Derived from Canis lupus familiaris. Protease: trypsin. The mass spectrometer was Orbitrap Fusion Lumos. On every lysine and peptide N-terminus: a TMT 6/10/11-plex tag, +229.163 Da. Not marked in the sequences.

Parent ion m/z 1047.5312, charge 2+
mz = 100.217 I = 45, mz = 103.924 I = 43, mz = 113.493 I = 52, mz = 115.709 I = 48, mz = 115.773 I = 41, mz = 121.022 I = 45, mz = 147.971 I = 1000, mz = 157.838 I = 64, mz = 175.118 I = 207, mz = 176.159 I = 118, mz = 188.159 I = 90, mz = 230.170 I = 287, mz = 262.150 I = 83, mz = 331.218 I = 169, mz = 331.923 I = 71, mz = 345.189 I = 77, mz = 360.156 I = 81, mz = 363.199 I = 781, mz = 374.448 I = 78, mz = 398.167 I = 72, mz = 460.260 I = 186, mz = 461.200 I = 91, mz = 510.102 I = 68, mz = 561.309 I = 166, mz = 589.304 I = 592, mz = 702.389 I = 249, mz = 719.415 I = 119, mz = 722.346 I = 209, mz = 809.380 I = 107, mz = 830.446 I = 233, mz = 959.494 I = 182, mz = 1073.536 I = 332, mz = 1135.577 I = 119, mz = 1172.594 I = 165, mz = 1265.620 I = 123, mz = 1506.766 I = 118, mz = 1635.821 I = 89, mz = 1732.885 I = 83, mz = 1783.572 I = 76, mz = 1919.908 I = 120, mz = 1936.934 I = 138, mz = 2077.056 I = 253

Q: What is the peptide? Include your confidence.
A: TEEIQENVISPFDTSR [secure, 99%]

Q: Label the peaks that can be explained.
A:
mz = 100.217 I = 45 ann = ?, mz = 103.924 I = 43 ann = ?, mz = 113.493 I = 52 ann = ?, mz = 115.709 I = 48 ann = ?, mz = 115.773 I = 41 ann = ?, mz = 121.022 I = 45 ann = ?, mz = 147.971 I = 1000 ann = ?, mz = 157.838 I = 64 ann = ?, mz = 175.118 I = 207 ann = y1, mz = 176.159 I = 118 ann = ?, mz = 188.159 I = 90 ann = ?, mz = 230.170 I = 287 ann = tag ion, mz = 262.150 I = 83 ann = y2, mz = 331.218 I = 169 ann = b1, mz = 331.923 I = 71 ann = ?, mz = 345.189 I = 77 ann = y3-H2O, mz = 360.156 I = 81 ann = internal PFD, mz = 363.199 I = 781 ann = y3, mz = 374.448 I = 78 ann = ?, mz = 398.167 I = 72 ann = ?, mz = 460.260 I = 186 ann = b2, mz = 461.200 I = 91 ann = y4-NH3, mz = 510.102 I = 68 ann = ?, mz = 561.309 I = 166 ann = a3, mz = 589.304 I = 592 ann = b3, mz = 702.389 I = 249 ann = b4, mz = 719.415 I = 119 ann = ?, mz = 722.346 I = 209 ann = y6, mz = 809.380 I = 107 ann = y7, mz = 830.446 I = 233 ann = b5, mz = 959.494 I = 182 ann = b6, mz = 1073.536 I = 332 ann = b7, mz = 1135.577 I = 119 ann = y10, mz = 1172.594 I = 165 ann = b8, mz = 1265.620 I = 123 ann = ?, mz = 1506.766 I = 118 ann = ?, mz = 1635.821 I = 89 ann = ?, mz = 1732.885 I = 83 ann = ?, mz = 1783.572 I = 76 ann = ?, mz = 1919.908 I = 120 ann = ?, mz = 1936.934 I = 138 ann = ?, mz = 2077.056 I = 253 ann = ?

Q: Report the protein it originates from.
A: LDL receptor related protein associated protein 1 (A0A8C0RWX1), residues 238 to 253; the same sequence is also encoded elsewhere (other genes: 4).

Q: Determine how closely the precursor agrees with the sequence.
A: The m/z calculates to 1047.5313, so the error is -0.1 ppm.

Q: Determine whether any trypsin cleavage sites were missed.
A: No missed cleavages.

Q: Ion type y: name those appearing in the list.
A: y1, y2, y3, y6, y7 and y10.